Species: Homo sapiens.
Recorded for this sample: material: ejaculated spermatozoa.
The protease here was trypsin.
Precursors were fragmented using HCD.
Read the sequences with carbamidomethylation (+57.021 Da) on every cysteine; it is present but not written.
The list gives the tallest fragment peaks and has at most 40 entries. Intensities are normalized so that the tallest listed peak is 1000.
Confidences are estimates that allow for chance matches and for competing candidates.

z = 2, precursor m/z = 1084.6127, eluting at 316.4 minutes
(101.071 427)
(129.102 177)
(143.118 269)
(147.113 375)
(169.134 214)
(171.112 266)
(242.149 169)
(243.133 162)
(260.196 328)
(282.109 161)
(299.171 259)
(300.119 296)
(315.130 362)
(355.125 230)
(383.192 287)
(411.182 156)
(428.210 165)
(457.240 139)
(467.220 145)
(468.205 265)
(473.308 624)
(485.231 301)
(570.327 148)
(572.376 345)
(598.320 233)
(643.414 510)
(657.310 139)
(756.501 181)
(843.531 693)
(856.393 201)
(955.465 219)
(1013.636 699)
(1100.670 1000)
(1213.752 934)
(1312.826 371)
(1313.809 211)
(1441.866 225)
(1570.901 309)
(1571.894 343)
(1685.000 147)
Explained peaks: y1 (147.11), y2 (260.20), y4 (473.31), y5 (572.38), y6 (643.41), y7 (756.50), y8 (843.53), y10 (1013.64), y11 (1100.67), y12 (1213.75), y13 (1312.83), y14 (1441.87), y15 (1570.90), b2 (171.11), b3 (299.17), b5 (485.23), b6 (598.32), b9 (955.47), y1-H2O (129.10), b5-H2O (467.22), b5-NH3 (468.21), a2 (143.12), a5 (457.24), a6 (570.33), internal LQ (242.15), internal EI (243.13), internal QGE (315.13), imm. Q (101.07), y15 iso1 (1571.89)
Best hit: GLQGEIEEVLSGISLAVNVLK (99%)
Modifications: none | Molecular formula: C96H166N24O32 | Share of listed intensity explained: 83%